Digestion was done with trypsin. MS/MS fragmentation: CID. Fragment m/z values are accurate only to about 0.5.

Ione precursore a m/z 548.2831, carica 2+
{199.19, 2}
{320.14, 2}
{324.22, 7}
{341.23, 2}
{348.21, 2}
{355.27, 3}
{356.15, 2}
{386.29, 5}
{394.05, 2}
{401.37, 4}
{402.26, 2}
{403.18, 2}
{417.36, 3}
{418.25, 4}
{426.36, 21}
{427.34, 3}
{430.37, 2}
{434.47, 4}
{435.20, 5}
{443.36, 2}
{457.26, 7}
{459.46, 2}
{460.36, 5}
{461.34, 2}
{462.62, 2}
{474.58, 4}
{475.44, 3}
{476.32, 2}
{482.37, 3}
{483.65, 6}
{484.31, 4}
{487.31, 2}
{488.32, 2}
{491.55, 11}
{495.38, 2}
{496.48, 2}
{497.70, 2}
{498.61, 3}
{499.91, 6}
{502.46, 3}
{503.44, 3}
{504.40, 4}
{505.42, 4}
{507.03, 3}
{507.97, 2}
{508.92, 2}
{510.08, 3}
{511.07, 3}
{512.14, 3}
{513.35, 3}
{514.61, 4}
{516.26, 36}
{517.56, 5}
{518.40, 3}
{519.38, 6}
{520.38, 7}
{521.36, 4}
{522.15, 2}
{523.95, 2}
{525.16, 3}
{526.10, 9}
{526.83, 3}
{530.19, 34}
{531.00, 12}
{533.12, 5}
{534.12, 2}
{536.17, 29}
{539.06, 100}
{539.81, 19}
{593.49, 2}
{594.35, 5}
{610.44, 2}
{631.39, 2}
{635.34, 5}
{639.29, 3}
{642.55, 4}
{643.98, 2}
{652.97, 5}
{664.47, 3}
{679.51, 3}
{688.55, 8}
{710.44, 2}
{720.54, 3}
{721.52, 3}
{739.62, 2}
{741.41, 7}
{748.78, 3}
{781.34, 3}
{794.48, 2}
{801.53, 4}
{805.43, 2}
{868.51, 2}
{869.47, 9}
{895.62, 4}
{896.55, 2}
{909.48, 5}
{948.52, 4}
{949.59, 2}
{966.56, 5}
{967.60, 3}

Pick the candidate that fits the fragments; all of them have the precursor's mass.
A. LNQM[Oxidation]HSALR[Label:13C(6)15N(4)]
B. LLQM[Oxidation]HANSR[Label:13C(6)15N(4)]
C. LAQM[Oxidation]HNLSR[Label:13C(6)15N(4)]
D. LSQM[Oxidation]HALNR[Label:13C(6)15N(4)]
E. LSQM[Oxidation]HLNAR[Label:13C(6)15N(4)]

It's B: LLQM[Oxidation]HANSR[Label:13C(6)15N(4)]. A count of matched b and y ions gives 6 for A, 12 for B, 3 for C, 4 for D and 4 for E.

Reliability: almost certain
Annotated peaks:
386.29 → y3
457.26 → y4
594.35 → y5
741.41 → y6
869.47 → y7
491.55 → y8^2
355.27 → b3
710.44 → b6
426.36 → y7-18^2
484.31 → b4-18
199.19 → a2
539.06 → precursor-18^2